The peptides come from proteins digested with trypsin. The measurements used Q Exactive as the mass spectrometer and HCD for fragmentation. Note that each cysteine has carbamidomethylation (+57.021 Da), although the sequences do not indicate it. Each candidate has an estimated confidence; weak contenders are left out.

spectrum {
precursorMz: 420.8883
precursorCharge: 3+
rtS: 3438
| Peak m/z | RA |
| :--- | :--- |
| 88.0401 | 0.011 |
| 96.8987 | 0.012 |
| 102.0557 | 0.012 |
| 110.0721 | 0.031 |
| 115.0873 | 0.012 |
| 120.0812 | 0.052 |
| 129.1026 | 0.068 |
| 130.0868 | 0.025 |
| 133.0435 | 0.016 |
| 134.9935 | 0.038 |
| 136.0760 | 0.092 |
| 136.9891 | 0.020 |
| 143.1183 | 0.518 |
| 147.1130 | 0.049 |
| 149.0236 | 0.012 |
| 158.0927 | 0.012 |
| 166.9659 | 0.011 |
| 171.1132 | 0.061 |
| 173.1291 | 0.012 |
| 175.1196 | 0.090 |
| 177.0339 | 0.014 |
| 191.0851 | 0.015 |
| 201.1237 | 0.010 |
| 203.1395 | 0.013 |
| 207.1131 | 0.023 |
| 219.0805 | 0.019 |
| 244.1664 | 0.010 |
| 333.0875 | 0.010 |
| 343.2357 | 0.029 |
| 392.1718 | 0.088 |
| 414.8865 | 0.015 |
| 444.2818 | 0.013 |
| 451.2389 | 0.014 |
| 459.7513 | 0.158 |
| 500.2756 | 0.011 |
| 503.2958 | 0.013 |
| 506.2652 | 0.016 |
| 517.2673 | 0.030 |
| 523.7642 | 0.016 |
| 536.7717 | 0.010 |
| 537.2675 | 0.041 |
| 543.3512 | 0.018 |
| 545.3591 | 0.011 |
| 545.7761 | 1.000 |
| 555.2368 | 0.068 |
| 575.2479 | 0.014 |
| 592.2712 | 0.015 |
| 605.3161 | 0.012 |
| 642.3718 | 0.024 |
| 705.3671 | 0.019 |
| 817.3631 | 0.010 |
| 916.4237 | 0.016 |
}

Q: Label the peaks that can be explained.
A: 88.0401 imm(D), 133.0435 imm(C(cam)), 143.1183 a2, 158.0927 y1-17, 171.1132 b2, 173.1291 int. TV-28, 175.1196 y1, 201.1237 int. TV, 333.0875 int. GDC, 414.8865 prec-18^3+, 451.2389 y7-17^2+, 459.7513 y7^2+, 503.2958 y4, 517.2673 y8^2+, 536.7717 y9-18^2+, 537.2675 y9-17^2+, 545.7761 y9^2+, 642.3718 y5-17

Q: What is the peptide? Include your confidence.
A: GIGDCVRQTVR - 0.99

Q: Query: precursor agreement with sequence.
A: Calculation gives m/z 420.8874, hence an error of +2.1 ppm.

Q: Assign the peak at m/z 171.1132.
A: m/z 171.1132 is identified as b2, representing the first 2 residues (GI), charge 1+.

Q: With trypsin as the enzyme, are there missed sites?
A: Missed sites: 1, after R7.